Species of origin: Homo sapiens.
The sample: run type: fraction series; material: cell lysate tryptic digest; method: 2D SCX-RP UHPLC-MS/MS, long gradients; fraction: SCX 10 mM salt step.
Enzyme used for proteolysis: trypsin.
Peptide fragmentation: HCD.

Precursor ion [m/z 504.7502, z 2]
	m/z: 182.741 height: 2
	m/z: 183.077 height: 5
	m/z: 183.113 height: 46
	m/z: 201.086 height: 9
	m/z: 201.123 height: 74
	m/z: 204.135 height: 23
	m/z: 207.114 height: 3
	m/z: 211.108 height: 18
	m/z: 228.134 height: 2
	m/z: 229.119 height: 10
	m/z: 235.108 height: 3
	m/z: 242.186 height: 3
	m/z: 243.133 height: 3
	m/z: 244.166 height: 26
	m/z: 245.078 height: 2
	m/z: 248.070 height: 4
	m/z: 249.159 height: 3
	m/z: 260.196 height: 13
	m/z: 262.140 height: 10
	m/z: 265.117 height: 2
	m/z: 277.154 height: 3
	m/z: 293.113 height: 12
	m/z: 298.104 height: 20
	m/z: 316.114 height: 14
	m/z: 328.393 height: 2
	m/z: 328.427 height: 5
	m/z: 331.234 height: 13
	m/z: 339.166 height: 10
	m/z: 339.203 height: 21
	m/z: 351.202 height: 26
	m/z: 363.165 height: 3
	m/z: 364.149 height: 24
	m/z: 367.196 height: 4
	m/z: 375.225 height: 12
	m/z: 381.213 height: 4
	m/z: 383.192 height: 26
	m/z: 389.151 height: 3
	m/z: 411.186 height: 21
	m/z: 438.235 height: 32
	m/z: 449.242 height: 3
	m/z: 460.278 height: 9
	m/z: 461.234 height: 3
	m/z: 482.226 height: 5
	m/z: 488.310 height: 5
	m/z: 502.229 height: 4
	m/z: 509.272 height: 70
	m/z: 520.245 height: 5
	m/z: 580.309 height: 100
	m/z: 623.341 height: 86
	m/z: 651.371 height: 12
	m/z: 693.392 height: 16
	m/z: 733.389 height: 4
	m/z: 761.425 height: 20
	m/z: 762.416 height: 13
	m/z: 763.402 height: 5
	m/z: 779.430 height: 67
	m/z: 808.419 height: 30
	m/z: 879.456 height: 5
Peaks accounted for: 183.08 = b2-H2O, 201.09 = b2, 204.14 = y2, 298.10 = b3-H2O, 316.11 = b3, 351.20 = y3, 363.17 = internal ASFG, 411.19 = b4-H2O, 438.24 = y4, 482.23 = b5-H2O, 509.27 = y5, 580.31 = y6, 693.39 = y7, 808.42 = y8, 879.46 = y9
First choice: EAN[+0.9840]LAASFGK - 99%
PTMs: deamidation on N3
Formula: C44H69N11O16
Precursor mass error: -6.5 ppm
Matched intensity: 39%
Bond coverage: 8 of 9
Protein's organism: Homo sapiens
Observed mass: 1007.486 Da